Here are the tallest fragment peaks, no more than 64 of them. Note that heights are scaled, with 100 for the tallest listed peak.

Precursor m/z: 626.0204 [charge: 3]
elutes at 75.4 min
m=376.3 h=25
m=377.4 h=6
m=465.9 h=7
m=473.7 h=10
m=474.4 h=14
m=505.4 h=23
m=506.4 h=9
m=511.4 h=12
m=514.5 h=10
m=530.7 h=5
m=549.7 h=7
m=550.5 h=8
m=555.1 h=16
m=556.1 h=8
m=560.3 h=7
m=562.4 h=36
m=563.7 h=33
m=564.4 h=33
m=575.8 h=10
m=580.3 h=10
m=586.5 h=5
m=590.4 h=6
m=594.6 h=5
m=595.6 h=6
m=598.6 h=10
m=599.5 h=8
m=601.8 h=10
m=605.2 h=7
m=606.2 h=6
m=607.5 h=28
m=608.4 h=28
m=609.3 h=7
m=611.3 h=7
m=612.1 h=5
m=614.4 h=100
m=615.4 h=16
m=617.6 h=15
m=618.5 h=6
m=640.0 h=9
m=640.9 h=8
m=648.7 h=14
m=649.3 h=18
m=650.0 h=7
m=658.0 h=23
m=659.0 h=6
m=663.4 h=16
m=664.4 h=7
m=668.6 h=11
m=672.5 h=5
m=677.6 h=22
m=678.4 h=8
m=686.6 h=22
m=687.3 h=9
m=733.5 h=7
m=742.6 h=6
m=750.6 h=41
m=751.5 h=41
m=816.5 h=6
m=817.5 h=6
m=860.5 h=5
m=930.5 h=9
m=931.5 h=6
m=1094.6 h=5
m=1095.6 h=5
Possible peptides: {"DK(tmt)ITENPVSTGEK(tmt)": "99%"}
Formula: C75[13C]8H140N18[15N]2O28
Monoisotopic mass: 1875.0355 Da
Error: +2.1 ppm
Intensity explained: 44%
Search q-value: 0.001
Protein: ICOS ligand (ICOSLG, O75144)
Location: 240-252
Precursor neutral mass: 1875.039 Da
Order taken from the database: D1-T4
Assigned peaks: {"y1": 376.3, "y1 iso1": 377.4, "b6^2+": 465.9, "y7^2+": 473.7, "y2": 505.4, "y2 iso1": 506.4, "b7^2+": 514.5, "b8-18^2+": 555.1, "y3": 562.4, "b8^2+": 563.7, "y9^2+": 595.6, "b9-18^2+": 598.6, "b9^2+": 607.5, "b10^2+": 658.0, "y4": 663.4, "y4 iso1": 664.4, "b11-18^2+": 677.6, "b11^2+": 686.6, "b4": 687.3, "y5-17": 733.5, "y5": 750.6, "b5": 816.5, "b6": 930.5, "b6 iso1": 931.5}

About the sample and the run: Species: Homo sapiens. Conditions of this sample: strain: OCI-AML3; material: cells. Cleavage enzyme: trypsin. Fragment ions were generated by CID. Fragment tolerance: 0.5 m/z.